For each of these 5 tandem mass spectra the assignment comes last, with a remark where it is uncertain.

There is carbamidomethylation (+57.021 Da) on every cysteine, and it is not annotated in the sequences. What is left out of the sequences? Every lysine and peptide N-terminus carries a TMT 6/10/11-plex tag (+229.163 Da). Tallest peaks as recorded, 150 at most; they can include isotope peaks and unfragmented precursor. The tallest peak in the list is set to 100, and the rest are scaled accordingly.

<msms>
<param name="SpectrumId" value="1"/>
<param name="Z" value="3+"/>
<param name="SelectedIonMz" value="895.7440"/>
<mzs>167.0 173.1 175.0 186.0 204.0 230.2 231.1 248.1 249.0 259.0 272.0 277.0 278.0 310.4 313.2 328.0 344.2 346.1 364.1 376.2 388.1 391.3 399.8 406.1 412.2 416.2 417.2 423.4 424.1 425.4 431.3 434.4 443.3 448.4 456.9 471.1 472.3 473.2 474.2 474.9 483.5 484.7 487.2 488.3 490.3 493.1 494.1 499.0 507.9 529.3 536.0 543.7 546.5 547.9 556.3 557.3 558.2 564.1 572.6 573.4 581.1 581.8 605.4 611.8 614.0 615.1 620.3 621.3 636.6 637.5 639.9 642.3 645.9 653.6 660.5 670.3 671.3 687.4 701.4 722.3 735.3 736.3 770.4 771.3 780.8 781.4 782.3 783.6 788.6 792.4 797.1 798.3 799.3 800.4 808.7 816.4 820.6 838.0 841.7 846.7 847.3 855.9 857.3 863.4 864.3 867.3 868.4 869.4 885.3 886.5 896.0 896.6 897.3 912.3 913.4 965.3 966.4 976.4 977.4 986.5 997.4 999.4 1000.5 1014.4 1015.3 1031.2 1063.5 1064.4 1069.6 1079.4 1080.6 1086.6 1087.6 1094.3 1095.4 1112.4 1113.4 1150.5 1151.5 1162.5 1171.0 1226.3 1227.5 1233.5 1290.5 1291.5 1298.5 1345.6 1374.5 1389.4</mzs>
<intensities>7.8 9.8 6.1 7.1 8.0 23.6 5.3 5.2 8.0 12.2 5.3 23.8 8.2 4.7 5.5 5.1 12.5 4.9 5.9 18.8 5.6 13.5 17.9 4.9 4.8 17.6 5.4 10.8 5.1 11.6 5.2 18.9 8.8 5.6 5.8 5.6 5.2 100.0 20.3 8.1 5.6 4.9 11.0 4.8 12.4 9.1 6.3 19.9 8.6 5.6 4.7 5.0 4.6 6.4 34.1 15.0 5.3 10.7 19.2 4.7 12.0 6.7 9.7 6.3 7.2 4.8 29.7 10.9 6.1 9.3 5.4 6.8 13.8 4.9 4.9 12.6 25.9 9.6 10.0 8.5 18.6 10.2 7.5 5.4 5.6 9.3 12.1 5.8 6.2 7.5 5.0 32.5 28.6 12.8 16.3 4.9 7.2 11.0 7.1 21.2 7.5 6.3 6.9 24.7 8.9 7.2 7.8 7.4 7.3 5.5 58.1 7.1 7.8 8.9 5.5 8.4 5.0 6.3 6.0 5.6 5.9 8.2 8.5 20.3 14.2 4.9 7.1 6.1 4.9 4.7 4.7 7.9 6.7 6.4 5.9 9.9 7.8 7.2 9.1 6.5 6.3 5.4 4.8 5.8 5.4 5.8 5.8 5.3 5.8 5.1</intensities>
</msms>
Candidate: SVAS[+79.9663]NQSEM[+15.9949]EFSSLQDM[+15.9949]PK, probability 0.80; SVASNQS[+79.9663]EM[+15.9949]EFSSLQDM[+15.9949]PK, probability 0.15
Same sequence; the site is what is uncertain.
Protein match: Cell cycle and apoptosis regulator protein 2 (CCAR2, Q8N163) | Species: Homo sapiens | Measured neutral mass: 2684.210 Da
What each peak is (top candidate): y1 at 376.2 | b2 at 416.2 | b2 13C at 417.2 | y2 at 473.2 | y2 13C at 474.2 | b3 at 487.2 | b3 13C at 488.3 | b4-98 at 556.3 | b4-98 13C at 557.3 | b9-98^2+ at 581.1 | y3 at 620.3 | y3 13C at 621.3 | b10-98^2+ at 645.9 | b5-98 at 670.3 | y4 at 735.3 | y4 13C at 736.3 | b6-98 at 798.3 | y5 at 863.4 | y5 13C at 864.3 | b7-98 at 885.3 | b14^2+ at 912.3 | b7-18 at 965.3 | y6 at 976.4 | b8-98 at 1014.4 | b8-98 13C at 1015.3 | y7 at 1063.5 | y7 13C at 1064.4 | b8 at 1112.4 | b8 13C at 1113.4 | y8 at 1150.5 | b10-98 at 1290.5

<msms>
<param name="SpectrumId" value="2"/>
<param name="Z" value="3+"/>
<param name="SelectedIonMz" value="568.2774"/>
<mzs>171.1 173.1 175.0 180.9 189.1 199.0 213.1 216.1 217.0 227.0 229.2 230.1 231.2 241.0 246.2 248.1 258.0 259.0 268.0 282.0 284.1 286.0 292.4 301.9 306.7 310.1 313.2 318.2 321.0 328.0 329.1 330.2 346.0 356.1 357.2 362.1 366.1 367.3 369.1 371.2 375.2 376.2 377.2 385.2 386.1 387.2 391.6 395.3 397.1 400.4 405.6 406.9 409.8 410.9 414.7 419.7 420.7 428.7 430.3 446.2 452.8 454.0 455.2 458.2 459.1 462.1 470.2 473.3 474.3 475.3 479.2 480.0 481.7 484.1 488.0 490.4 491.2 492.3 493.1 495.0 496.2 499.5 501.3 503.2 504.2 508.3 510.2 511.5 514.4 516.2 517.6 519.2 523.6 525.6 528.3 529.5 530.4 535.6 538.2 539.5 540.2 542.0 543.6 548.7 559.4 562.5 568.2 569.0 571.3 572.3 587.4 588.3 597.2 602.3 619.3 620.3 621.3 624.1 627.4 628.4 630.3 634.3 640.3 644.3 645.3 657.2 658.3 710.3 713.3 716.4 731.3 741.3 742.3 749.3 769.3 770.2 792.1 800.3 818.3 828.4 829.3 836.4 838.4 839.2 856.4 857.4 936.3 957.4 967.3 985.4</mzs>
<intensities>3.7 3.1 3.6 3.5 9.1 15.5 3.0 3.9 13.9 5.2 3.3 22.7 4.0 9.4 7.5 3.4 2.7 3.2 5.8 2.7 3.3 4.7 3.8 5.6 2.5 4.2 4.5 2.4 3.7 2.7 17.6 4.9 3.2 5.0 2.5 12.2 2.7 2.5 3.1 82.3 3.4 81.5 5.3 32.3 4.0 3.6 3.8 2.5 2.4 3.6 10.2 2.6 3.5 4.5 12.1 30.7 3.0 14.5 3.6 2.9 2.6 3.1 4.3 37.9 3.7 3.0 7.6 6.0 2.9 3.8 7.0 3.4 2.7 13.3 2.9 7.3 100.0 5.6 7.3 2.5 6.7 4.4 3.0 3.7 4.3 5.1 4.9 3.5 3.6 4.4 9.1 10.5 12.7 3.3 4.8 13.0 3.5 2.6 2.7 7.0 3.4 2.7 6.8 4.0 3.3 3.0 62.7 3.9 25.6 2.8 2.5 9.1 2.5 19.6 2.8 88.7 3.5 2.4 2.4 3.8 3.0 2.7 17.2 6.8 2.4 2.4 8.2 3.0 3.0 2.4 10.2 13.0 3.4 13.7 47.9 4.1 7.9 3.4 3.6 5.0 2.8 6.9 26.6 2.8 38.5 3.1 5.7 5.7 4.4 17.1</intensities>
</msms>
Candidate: VELS[+79.9663]ESEEDK, probability 0.80; VELSES[+79.9663]EEDK, probability 0.15
Same sequence; the site is what is uncertain.
Protein match: Serine/arginine repetitive matrix protein 1 (SRRM1, Q8IYB3) | Species: Homo sapiens | Measured neutral mass: 1701.810 Da
What each peak is (top candidate): b1 at 329.1 | y1 at 376.2 | y1 13C at 377.2 | b5-98^2+ at 385.2 | b6-98^2+ at 428.7 | b2 at 458.2 | b2 13C at 459.1 | y2 at 491.2 | y2 13C at 492.3 | b3 at 571.3 | b3 13C at 572.3 | y3-18 at 602.3 | y3 at 620.3 | y3 13C at 621.3 | b4-98 at 640.3 | y4-18 at 731.3 | y4 at 749.3 | b5-98 at 769.3 | b5-98 13C at 770.2 | y5 at 836.4 | b6-98 at 856.4 | b6-98 13C at 857.4 | b7-98 at 985.4

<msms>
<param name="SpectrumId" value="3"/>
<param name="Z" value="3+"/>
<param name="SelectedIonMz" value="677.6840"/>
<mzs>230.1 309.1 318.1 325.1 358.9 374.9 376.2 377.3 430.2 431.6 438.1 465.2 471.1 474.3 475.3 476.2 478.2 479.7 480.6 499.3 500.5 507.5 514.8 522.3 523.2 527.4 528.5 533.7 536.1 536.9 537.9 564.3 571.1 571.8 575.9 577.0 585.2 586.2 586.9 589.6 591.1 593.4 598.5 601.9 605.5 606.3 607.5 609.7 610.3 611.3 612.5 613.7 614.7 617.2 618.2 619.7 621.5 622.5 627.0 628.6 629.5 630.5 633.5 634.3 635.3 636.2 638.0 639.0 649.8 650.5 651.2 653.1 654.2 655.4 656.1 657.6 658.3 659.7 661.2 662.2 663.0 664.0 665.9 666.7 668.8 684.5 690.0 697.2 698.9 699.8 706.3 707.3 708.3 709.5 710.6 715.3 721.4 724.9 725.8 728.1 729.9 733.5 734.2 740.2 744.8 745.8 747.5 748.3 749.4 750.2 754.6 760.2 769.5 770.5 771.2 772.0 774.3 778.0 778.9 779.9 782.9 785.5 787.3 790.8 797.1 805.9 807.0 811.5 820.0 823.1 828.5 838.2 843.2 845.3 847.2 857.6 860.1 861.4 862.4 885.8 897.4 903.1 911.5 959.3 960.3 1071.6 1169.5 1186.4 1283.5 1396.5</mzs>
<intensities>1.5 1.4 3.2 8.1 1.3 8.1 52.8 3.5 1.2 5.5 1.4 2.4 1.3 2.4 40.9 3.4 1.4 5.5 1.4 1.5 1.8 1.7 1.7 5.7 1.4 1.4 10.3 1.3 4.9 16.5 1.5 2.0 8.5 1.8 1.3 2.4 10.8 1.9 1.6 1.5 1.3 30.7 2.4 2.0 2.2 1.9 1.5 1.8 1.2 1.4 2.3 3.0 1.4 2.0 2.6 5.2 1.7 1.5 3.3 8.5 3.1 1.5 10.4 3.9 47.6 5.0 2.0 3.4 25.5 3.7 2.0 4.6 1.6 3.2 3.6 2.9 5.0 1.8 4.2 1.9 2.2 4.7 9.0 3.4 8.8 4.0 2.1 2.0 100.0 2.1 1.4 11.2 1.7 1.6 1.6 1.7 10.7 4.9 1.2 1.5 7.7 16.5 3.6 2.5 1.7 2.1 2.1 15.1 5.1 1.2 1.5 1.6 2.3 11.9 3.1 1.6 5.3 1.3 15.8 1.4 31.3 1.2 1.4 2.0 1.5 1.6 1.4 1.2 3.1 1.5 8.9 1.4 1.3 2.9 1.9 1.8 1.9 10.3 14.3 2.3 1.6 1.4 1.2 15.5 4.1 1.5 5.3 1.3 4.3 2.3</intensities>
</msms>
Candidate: TFDAT[+79.9663]NPLNLCVK, probability 0.98
Protein match: Serine/threonine-protein kinase Nek9 (NEK9, Q8TD19) | Species: Homo sapiens | Measured neutral mass: 2030.030 Da
What each peak is: y3^2+ at 318.1 | y4^2+ at 374.9 | y1 at 376.2 | y1 13C at 377.3 | y2 at 475.3 | y2 13C at 476.2 | b7^2+ or y7-17^2+ at 528.5 | y7^2+ at 536.9 | b8^2+ at 585.2 | b9-98^2+ or b3 at 593.4 | b9-18^2+ at 633.5 | y3 at 635.3 | y3 13C at 636.2 | b10-98^2+ at 649.8 | y9^2+ at 684.5 | b10^2+ at 698.9 | b11-98^2+ at 729.9 | y4 at 748.3 | y4 13C at 749.4 | b11^2+ at 778.9 | b12^2+ at 828.5 | b5 at 845.3 | b6-98 at 861.4 | y5 at 862.4 | b6 at 959.3 | b6 13C at 960.3 | b8 at 1169.5 | b9 at 1283.5

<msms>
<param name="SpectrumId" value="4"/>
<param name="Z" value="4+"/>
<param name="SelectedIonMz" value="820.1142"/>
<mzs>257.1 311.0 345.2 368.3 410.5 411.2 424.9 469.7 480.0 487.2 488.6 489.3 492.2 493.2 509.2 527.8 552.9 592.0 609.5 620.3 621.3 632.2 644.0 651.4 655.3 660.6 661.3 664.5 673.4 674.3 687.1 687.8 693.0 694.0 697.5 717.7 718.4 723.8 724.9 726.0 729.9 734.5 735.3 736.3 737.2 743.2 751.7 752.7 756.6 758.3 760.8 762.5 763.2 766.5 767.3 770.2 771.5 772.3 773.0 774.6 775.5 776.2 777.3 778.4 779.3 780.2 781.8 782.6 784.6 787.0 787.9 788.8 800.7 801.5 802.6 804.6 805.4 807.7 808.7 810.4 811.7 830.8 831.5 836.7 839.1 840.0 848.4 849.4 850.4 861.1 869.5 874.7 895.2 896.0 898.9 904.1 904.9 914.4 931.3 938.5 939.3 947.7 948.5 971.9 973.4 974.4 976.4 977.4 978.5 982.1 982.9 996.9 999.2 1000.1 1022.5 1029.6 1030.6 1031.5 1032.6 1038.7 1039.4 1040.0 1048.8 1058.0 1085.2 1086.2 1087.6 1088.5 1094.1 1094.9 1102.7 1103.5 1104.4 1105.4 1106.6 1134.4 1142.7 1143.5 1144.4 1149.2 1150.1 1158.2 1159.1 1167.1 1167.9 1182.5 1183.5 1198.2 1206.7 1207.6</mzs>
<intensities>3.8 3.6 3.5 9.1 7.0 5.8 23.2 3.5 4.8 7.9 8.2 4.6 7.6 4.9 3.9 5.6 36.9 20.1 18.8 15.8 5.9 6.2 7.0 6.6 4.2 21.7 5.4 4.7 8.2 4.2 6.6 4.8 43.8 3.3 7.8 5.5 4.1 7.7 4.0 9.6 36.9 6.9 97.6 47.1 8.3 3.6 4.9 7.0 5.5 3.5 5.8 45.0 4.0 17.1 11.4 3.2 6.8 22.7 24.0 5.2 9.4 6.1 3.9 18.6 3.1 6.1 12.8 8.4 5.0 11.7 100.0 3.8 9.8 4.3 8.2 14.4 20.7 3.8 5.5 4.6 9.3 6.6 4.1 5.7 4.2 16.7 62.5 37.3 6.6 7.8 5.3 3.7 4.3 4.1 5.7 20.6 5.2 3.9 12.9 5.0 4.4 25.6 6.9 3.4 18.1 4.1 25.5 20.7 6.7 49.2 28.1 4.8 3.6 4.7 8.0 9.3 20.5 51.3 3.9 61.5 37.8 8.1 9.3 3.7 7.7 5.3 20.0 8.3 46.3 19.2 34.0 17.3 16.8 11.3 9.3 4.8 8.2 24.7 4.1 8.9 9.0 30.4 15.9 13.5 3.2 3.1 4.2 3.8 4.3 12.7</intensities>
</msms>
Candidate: DFQDIQQLS[+79.9663]SEENDHPFHQGEGPGTR, probability 0.75; DFQDIQQLSS[+79.9663]EENDHPFHQGEGPGTR, probability 0.20
Same sequence; the site is what is uncertain.
Protein match: Asialoglycoprotein receptor 2 (ASGR2, P07307) | Species: Homo sapiens | Measured neutral mass: 3276.428 Da
What each peak is (top candidate): b1 at 345.2 | y5 at 487.2 | b2 at 492.2 | b7^2+ at 552.9 | y11^2+ at 592.0 | b3 at 620.3 | b3 13C at 621.3 | y12^2+ at 660.6 | y7 at 673.4 | y7 13C at 674.3 | b9^2+ or y19-98^3+ at 693.0 | b4 at 735.3 | b4 13C at 736.3 | b5 at 848.4 | b5 13C at 849.4 | y16^2+ at 904.1 | b21^3+ or b14-98^2+ at 931.3 | y17^2+ at 947.7 | b6 at 976.4 | y18-98^2+ at 982.1 | y19-98^2+ at 1038.7 | b15-18^2+ at 1039.4 | b15^2+ at 1048.8 | y19^2+ at 1087.6 | y20-98^2+ at 1102.7 | y11 at 1182.5

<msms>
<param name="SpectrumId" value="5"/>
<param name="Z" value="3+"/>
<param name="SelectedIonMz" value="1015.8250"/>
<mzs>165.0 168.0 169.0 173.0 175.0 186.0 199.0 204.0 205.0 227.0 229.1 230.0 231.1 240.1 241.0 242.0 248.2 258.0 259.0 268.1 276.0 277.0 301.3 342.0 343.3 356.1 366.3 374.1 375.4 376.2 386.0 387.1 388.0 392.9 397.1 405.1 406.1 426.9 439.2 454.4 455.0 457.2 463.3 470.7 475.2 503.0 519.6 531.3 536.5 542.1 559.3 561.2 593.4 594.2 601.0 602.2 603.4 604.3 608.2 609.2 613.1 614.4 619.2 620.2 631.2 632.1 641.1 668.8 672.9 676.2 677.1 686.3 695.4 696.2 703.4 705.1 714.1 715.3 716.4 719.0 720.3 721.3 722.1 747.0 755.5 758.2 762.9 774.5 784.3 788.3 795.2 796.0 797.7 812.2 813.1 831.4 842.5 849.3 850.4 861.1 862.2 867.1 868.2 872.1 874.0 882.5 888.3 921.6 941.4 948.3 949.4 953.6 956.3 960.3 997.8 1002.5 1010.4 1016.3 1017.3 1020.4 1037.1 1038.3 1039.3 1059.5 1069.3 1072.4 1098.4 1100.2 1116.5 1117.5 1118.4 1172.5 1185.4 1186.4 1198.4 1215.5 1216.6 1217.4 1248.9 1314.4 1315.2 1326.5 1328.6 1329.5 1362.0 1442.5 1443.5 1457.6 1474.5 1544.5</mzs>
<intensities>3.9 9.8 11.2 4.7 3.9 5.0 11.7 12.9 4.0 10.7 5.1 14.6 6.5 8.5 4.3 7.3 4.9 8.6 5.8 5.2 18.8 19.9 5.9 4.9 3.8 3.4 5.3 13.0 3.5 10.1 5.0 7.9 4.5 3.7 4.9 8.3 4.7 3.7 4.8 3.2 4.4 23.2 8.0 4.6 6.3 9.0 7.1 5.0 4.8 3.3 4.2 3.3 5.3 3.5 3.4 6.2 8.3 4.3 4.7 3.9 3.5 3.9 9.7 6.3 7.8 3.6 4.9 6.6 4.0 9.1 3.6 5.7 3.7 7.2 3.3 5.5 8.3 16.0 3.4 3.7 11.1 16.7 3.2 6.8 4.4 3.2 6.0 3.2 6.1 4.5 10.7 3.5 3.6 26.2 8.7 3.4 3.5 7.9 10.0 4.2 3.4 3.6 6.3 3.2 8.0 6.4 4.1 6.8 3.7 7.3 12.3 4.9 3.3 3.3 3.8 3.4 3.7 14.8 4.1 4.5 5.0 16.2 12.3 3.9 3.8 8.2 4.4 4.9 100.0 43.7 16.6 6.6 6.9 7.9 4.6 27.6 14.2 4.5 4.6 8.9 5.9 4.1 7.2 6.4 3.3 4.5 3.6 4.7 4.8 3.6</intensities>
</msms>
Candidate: ASS[+79.9663]PCPEFEQFQIVPAVETPYLAR, probability 0.95; AS[+79.9663]SPCPEFEQFQIVPAVETPYLAR, probability 0.05
Same sequence; the site is what is uncertain.
Protein match: Kinesin-like protein KIF1B (KIF1B, O60333) | Species: Homo sapiens | Measured neutral mass: 3044.453 Da
What each peak is (top candidate): y1 at 175.0 | b3-98 at 457.2 | y5-17 at 602.2 | y5 at 619.2 | y6 at 720.3 | b5-17 or b11^2+ at 795.2 | b5 at 812.2 | b5 13C at 813.1 | y7 at 849.3 | b12-18^2+ at 850.4 | y8 at 948.3 | y9-17 at 1002.5 | b7 at 1038.3 | b7 13C at 1039.3 | y10 at 1116.5 | b8 at 1185.4 | y11 at 1215.5 | y11 13C at 1216.6 | b9 at 1314.4 | b9 13C at 1315.2 | y12 at 1328.6 | b10 at 1442.5 | b10 13C at 1443.5

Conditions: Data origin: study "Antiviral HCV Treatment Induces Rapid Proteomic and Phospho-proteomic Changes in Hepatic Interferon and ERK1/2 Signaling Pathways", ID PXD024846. Species sampled: Homo sapiens. Which instrument? Orbitrap Fusion. Fragment tolerance: 0.5 m/z.